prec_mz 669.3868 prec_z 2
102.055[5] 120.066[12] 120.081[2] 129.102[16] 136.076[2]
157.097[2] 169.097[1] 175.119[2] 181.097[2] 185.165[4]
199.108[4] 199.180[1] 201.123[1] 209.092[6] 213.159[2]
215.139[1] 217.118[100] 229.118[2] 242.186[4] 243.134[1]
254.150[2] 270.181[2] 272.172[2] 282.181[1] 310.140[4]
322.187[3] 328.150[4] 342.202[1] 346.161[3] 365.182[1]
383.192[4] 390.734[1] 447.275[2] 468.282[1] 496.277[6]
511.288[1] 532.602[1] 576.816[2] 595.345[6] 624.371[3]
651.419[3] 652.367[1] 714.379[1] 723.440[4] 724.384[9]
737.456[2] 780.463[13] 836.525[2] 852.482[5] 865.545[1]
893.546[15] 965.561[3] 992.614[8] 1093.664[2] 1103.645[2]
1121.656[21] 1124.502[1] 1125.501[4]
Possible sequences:
1) GVLKPGVELVEPT, probability 0.99
Mods: none; Formula: C61H104N14O19; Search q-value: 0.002
Peak assignments: y1 +T = 120.066, y2 +P = 217.118, y3 +E = 346.161, b2 +GV = 157.097, b3 +L = 270.181, b7 = 651.419, b8 +E = 780.463, b8^2+ = 390.734, b9 +L = 893.546, b9^2+ = 447.275, b10 +V = 992.614, b11 +E = 1121.656, y1-18 = 102.055, y2-18 = 199.108, y3-18 = 328.150, b11-18 = 1103.645, a2 = 129.102, a3 = 242.186, a9 = 865.545, a11 = 1093.664, int(VL-28) = 185.165, int(VE-28) = 201.123, int(VL) = 213.159, int(EL-28) = 215.139, int(VE) = 229.118, int(EL) = 243.134, int(PGV) = 254.150, int(VEL) = 342.202, int(PGVE) = 383.192, int(PGVEL) = 496.277, int(PGVELV) = 595.345

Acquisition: Digestion was done with trypsin. Instrument used: Orbitrap Exploris 480. Fragmentation used: HCD.